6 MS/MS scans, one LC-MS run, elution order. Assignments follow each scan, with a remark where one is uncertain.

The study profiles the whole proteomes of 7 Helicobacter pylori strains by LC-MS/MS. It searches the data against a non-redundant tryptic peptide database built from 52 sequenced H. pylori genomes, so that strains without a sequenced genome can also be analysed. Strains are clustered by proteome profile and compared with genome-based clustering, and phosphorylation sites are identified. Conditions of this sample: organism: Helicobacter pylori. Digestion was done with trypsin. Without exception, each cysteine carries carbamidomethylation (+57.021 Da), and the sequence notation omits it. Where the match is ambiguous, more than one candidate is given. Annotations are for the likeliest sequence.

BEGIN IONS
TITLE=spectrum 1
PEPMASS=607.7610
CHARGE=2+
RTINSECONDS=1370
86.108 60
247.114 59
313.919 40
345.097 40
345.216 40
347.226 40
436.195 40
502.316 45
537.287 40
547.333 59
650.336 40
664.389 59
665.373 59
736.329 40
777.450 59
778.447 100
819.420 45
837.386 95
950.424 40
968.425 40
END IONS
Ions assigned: {"y_3": 347.226, "y_6": 736.329, "y_7": 837.386, "y_8": 968.425, "b_2": 247.114, "y_8-H2O": 950.424}
Matches:
1. VM[Oxidation]MTNCDSIK (0.90)
Calculated mass: 1213.5141 Da
Mass error: -5.5 ppm
Intensity explained: 30%
Cleavages seen: 4 of 9
Observed mass: 1213.507 Da
Stretches of unproven order: V1-M2, N5-D7, S8-K10

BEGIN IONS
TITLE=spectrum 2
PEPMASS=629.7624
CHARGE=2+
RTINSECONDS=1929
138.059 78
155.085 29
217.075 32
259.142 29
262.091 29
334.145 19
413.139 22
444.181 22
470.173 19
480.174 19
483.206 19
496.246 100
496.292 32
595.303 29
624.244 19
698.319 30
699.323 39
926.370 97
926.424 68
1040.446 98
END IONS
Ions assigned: {"y_4": 496.246, "y_6": 698.319, "y_9": 1040.446, "y_2-NH3": 259.142}
Matches:
1. AM[Oxidation]NPMSDGYTR (0.80)
2. AMNPM[Oxidation]SDGYTR (0.10)
Same sequence; the site is what is uncertain.
Protein: Large ribosomal subunit assembly factor BipA (bipA, O25225)
Observed mass: 1257.510 Da

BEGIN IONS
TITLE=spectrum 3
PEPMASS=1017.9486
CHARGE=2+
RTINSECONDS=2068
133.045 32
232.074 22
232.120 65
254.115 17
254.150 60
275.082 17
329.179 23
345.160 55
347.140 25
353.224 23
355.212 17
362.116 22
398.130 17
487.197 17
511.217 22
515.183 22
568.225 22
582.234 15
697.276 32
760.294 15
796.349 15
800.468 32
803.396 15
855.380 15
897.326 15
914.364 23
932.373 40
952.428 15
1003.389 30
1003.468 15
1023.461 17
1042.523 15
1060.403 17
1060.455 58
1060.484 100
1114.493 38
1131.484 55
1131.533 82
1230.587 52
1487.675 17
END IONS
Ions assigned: {"y_7": 803.396, "y_9": 1060.484, "y_10": 1131.533, "y_11": 1230.587, "y_14^2+": 796.349, "b_3": 345.160, "y_3-H2O": 329.179, "y_10-NH3": 1114.493, "y_17-H2O^2+": 952.428, "int(CVS)": 347.140, "imm. C(cam)": 133.045}
Matches:
1. IACVSNCVAPCNRGEEAK (0.90)
Calculated mass: 2033.9081 Da
Mass error: -12.5 ppm
Intensity explained: 37%
Cleavages seen: 6 of 17
Observed mass: 2033.883 Da
Stretches of unproven order: I1-C3, S5-C7, P10-C11, N12-K18

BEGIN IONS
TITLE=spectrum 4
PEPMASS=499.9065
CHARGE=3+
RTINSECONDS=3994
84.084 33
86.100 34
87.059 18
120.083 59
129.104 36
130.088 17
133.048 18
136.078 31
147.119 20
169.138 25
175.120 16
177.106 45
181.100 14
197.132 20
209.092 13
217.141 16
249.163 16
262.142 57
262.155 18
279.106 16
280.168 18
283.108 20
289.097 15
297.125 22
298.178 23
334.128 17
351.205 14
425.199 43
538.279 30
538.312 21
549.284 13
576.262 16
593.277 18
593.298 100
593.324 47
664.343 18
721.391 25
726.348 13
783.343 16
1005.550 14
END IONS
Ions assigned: {"y_1": 175.120, "y_5": 593.298, "y_6": 721.391, "y_9": 1005.550, "imm. F": 120.083, "imm. Y": 136.078}
Matches:
1. GFCQGNLKPTYGR (0.90)
Calculated mass: 1496.7194 Da
Mass error: -14.5 ppm
Intensity explained: 24%
Cleavages seen: 4 of 12
Observed mass: 1496.698 Da
Stretches of unproven order: G1-Q4, G5-L7, P9-G12

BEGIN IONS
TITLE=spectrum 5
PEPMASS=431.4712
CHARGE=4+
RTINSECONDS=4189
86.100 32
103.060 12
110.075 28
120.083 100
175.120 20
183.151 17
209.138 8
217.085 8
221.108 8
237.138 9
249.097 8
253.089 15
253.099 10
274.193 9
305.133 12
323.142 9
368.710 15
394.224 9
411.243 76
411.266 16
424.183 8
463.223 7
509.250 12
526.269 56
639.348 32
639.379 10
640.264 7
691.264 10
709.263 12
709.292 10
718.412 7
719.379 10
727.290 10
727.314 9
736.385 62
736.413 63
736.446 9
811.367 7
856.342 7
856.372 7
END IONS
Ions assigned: {"y_1": 175.120, "y_3": 411.243, "y_4": 526.269, "y_5": 639.348, "y_6": 736.413, "y_6^2+": 368.710, "y_3-NH3": 394.224, "y_4-NH3": 509.250, "y_6-H2O": 718.412, "y_6-NH3": 719.379, "b_8-H2O": 856.372, "imm. F": 120.083}
Matches:
1. FGQHTSESIPIDHVR (0.90)
Calculated mass: 1721.8485 Da
Mass error: +4.2 ppm
Intensity explained: 52%
Cleavages seen: 5 of 14
Observed mass: 1721.856 Da
Stretches of unproven order: F1-I9, H13-V14

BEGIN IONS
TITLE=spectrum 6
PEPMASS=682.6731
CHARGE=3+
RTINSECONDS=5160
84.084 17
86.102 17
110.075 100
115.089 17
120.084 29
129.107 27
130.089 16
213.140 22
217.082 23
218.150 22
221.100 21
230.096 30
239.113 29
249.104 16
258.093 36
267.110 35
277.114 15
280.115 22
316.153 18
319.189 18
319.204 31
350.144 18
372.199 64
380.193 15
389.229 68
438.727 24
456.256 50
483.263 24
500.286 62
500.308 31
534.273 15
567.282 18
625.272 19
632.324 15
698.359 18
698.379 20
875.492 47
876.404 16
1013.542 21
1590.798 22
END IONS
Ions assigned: {"y_2": 218.150, "y_3": 319.204, "y_4": 456.256, "y_6": 698.379, "y_9": 1013.542, "b_3": 372.199, "b_4": 500.286, "y_5-H2O": 567.282, "b_4-NH3": 483.263, "int(SEV)": 316.153, "int(LEH)": 380.193, "imm. F": 120.084}
Matches:
1. RTNKPCFESEVLEHTAK (0.85)
2. RTNKPCFESEVLEHATK (0.05)
The fragments do not clearly separate these candidates.
Calculated mass: 2045.0000 Da
Mass error: -1.2 ppm
Intensity explained: 33%
Cleavages seen: 7 of 16
Protein: Isoleucine--tRNA ligase (ileS, A0ABD7CE58)
Observed mass: 2044.997 Da
Stretches of unproven order: R1-N3, P5-E8, S9-V11, L12-E13, A16-K17